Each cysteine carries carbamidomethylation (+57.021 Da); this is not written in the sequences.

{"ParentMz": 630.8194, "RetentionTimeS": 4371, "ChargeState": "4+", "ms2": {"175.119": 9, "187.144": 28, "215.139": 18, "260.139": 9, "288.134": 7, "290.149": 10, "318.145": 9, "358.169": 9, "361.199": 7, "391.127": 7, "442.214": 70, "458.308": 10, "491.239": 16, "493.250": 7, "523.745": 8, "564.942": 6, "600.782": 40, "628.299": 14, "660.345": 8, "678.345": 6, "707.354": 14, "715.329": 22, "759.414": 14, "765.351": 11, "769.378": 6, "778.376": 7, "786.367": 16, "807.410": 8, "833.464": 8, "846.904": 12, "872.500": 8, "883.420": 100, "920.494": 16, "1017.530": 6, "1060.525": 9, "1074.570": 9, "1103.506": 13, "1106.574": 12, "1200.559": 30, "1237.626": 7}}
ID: LTWSGVALHAGNLPGYPASHGCVR
Certainty: near certain, 99%
Precursor mass error: -0.3 ppm
Bond coverage: 14 of 23
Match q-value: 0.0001
Order not fixed by the main ion series: L1-T2, G5-L8, A10-L13, G21-V23
What each peak is: y1 (175.119); y4 (491.239); y5 (628.299); y6 (715.329); y6^2 (358.169); y7 (786.367); y8 (883.420); y8^2 (442.214); y9^2 (523.745); y10 (1103.506); y11 (1200.559); y11^2 (600.782); y15^2 (778.376); y16^2 (846.904); y16^3 (564.942); y20^3 (678.345); y21^2 (1060.525); y21^3 (707.354); y22^3 (769.378); b2 (215.139); a2 (187.144); internal TW-28 (260.139); internal TW (288.134); internal PGY (318.145)

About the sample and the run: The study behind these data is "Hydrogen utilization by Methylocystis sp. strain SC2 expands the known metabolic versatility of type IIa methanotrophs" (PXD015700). The biological source of the sample is Methylocystis hydrogenophila. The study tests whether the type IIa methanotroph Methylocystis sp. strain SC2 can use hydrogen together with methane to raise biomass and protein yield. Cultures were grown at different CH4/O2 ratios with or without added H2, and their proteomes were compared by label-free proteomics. Sample details: strain: SC2; material: cells. Enzymatic digestion was performed using trypsin. What were the spectra measured on? Q Exactive.